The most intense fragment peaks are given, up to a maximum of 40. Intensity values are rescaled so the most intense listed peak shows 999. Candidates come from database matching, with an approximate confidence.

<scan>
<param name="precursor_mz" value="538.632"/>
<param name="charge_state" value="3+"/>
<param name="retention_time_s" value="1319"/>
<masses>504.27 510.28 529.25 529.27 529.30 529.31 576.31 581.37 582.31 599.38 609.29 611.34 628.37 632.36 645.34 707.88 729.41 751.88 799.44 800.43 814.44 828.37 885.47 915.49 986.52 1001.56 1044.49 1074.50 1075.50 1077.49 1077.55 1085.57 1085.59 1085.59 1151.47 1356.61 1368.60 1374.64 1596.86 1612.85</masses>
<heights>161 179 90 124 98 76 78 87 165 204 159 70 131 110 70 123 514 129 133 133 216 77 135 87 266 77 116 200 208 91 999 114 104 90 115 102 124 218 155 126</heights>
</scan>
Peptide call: KAETVVADAPKVEEK, probability 99%
Mods: none; Monoisotopic mass: 1612.8672 Da; Bond coverage: 8 of 14; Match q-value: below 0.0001; Source protein: Large ribosomal subunit protein bL17 (rplQ, A0A3M7TBT7); Position in protein: 143-157; Protein's organism: Chryseobacterium nematophagum; Precursor neutral mass: 1612.874 Da
Peak labels: y4 = 504.27; y5 = 632.36; y6 = 729.41; y8 = 915.49; y9 = 986.52; y10 = 1085.59; y13^2 = 707.88; b5 = 529.30; b6 = 628.37; b8 = 814.44; b9 = 885.47; b6-NH3 = 611.34

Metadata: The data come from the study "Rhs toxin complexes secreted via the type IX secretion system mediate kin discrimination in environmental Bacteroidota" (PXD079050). Organism: Chryseobacterium nematophagum. The sample: material: culture supernatant (secreted proteins); time: overnight culture; extract: TCA precipitation. Proteins were digested with trypsin. Measurements were performed with timsTOF HT as the instrument.